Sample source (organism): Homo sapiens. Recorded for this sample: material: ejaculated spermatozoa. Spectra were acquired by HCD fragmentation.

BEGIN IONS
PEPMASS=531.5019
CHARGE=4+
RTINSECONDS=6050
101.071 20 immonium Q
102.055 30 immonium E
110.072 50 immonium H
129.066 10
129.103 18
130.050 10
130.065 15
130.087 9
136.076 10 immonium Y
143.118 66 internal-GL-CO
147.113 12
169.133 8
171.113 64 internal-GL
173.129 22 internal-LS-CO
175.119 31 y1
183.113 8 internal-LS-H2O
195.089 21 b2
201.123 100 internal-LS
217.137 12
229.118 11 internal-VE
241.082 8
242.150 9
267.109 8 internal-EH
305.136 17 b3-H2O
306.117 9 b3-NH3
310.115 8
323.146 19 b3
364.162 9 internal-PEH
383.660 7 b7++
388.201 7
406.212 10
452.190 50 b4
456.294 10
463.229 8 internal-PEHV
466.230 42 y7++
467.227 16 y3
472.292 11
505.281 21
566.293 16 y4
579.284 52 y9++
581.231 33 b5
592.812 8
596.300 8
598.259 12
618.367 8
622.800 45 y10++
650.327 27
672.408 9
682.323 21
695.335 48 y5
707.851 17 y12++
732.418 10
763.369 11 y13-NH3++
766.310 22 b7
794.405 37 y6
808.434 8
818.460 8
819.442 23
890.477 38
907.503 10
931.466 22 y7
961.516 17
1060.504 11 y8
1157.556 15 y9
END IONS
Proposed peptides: {"HGQEEQGLSPEHVEVYER": 0.99}
PTMs: none | Formula: C90H135N27O33 | Calculated monoisotopic mass: 2121.9716 Da | Explained intensity: 71% | Backbone bonds with an ion: 15 of 17 | Protein match: Protamine-2 (PRM2, P04554) | Protein's organism: Homo sapiens | Measured neutral mass: 2121.978 Da | Order not fixed by the main ion series: H1-G2, Y16-E17